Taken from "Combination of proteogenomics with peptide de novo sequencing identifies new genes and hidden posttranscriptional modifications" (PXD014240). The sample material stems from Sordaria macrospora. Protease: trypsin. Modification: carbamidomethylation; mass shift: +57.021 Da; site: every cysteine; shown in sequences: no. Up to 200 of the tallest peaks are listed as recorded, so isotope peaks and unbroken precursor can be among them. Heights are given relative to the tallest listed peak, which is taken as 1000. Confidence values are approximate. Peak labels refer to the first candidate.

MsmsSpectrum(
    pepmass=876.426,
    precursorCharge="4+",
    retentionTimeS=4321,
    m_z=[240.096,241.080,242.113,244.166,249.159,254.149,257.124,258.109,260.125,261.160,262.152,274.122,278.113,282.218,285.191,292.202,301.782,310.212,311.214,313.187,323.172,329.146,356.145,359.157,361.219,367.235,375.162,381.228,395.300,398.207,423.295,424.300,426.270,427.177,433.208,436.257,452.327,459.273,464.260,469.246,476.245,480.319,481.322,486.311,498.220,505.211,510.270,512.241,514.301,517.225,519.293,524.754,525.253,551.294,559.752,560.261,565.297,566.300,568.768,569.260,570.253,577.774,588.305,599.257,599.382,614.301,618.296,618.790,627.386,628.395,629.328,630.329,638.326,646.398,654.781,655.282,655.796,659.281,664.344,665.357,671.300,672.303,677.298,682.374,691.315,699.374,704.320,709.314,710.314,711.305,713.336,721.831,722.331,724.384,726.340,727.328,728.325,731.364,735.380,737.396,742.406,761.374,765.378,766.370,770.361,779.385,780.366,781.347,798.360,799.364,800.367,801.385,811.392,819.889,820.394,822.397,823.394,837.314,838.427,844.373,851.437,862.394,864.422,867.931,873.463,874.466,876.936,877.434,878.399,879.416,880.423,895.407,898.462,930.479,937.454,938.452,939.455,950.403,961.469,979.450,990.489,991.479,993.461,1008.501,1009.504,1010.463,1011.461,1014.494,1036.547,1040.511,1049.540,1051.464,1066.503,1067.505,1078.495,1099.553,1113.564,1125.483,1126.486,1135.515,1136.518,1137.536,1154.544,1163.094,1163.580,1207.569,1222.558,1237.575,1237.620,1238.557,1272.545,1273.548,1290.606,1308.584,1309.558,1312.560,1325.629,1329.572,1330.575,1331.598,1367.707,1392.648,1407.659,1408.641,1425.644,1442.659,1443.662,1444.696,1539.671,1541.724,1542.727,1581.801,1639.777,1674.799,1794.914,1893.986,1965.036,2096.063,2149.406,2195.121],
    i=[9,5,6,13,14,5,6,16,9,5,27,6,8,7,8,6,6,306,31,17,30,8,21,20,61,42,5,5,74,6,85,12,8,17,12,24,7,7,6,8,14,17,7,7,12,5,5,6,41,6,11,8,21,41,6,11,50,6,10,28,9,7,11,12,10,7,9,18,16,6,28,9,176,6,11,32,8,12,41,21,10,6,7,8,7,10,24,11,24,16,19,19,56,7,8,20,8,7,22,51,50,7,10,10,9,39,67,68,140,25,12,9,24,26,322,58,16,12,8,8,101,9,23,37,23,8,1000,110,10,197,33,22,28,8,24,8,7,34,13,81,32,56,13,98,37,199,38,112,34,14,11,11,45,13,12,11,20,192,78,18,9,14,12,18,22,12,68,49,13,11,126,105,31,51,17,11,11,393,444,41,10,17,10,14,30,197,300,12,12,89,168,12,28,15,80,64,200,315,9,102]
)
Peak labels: 464.260 [y(4)]; 551.294 [y(5) +S]; 638.326 [y(6) +S]; 737.396 [y(7) +V]; 851.437 [y(8) +N]; 1014.494 [y(9) +Y]; 1113.564 [y(10) +V]; 1581.801 [y(15)]; 1794.914 [y(17) +GR]; 1893.986 [y(18) +V]; 1965.036 [y(19) +A]; 2096.063 [y(20) +M]; 2195.121 [y(21) +V]; 375.162 [b(4)]; 677.298 [b(8)]; 837.314 [b(9) +C]; 950.403 [b(10) +I]; 1051.464 [b(11) +T]; 961.469 [b(19)^2]; 254.149 [b(3)-64]; 659.281 [b(8)-18]
Assignment: IGM[Oxidation]GSGSACITQEVMAVGRPQATAVYNVSSFAAR
Confidence: 90%
Next best: n/a
Mods: oxidation on M3; Chemical formula: C147H240N44O49S3; Calculated monoisotopic mass: 3501.6803 Da; Explained intensity: 15%; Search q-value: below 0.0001; Organism: Sordaria macrospora; Neutral mass: 3501.675 Da; Stretches of unproven order: I1-G4, S5-A8, Q12-E13, G18-R19, P20-A24, F31-R34
Apparently also in the isolation window: IPVIGFDMGGTSTDVSR, 2+, precursor 876.44. Ions: 262.152 [y(2)]; 310.212 [b(3)]; 361.219 [y(3)]; 423.295 [b(4)]; 476.245 [y(4)]; 480.319 [b(5)]; 627.386 [b(6)]; 742.406 [b(7)]; 822.397 [y(8)]; 879.416 [y(9)]; 1125.483 [y(11)]; 1272.545 [y(12)]; 1329.572 [y(13)]; 1442.659 [y(14)]; 1541.724 [y(15)]